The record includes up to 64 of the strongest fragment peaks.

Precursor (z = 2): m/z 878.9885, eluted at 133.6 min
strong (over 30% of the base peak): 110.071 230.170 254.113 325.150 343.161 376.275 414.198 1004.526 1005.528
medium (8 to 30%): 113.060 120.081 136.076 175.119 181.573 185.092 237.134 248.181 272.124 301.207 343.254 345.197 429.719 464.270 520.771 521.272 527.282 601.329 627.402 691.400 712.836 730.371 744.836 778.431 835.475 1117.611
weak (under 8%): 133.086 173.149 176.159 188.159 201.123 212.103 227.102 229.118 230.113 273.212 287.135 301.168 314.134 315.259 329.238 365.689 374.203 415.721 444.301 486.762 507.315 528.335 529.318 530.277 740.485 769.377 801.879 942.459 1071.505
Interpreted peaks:
185.092	b2
212.103	int. ASA-18
227.102	int. PE
230.113	int. ASA
230.170	whole tag
254.113	b3-18
272.124	b3
314.134	int. PES
325.150	b4-18
343.161	b4
376.275	y1
414.198	b5
507.315	y2
527.282	b6
691.400	y4
778.431	y5
1004.526	y7
1005.528	y7 isotope
1117.611	y8
Best candidate: [Acetyl]-AASAALILPESPSMK[TMT6plex] 0.99
Mods: acetylation on the N-terminus and a TMT 6/10/11-plex tag on K15
Precursor mass error: -1.1 ppm
Source protein: COMM domain-containing protein 10 (Commd10, Q8JZY2)
Residues whose order the peaks leave open: A1-A2, P9-E10, P12-S13

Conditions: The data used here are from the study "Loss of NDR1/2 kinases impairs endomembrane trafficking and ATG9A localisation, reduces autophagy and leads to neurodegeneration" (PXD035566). Sample organism: Mus musculus. Recorded for this sample: strain: C57BL/6J background; material: hippocampus; time: postnatal day 20; extract: total proteome (phospho-enrichment flow-through), high-pH reversed-phase fraction; tmt mix: 5 control and 5 Ndr1/2 double knockout hippocampi; fraction: high-pH fraction 4. The enzyme used for digestion was trypsin. Tandem mass spectra were obtained on Orbitrap Eclipse by means of HCD fragmentation.